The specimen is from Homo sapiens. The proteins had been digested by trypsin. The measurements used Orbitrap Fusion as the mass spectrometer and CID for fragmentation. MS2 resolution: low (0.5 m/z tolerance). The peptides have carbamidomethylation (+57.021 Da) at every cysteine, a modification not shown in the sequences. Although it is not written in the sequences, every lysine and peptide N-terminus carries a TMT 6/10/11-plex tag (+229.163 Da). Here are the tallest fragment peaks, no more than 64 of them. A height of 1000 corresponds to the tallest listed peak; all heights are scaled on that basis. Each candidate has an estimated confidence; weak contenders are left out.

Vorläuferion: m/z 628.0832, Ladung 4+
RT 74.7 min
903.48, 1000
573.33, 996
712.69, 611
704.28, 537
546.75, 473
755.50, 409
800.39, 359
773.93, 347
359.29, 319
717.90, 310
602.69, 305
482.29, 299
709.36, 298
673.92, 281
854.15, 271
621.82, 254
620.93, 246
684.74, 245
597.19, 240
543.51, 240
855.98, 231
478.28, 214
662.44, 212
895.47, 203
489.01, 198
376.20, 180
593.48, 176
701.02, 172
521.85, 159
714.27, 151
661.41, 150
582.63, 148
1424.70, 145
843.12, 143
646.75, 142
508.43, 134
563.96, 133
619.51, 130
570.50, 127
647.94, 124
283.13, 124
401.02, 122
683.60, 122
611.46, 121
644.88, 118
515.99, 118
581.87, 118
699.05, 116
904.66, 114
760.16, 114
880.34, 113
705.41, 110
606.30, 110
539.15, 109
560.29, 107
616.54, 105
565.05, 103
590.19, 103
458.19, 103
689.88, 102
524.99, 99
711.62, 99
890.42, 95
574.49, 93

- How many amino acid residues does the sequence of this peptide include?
  Its length is 20 residues.

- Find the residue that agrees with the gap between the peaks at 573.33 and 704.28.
  The two peaks differ by 130.95; this matches methionine (M), residue mass 131.04.

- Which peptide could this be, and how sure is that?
  PVLNFYEANFPANVMDVIAR
ID confidence: almost certain, 99%

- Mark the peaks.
  y3 = 359.29; y4 = 458.19; y5 = 573.33; y6 = 704.28; y10++ = 543.51; y12++ = 673.92; y13++ = 709.36; y14++ = 773.93; b3 = 539.15; b5 = 800.39; b7++ = 546.75; b10 = 1424.70; b10++ = 712.69; b13++ = 854.15; b14++ = 903.48; y5 isotope = 574.49; y6 isotope = 705.41

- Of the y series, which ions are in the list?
  y3, y4, y5, y6, y10, y12, y13 and y14.

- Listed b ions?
  b3, b5, b7, b10, b13 and b14.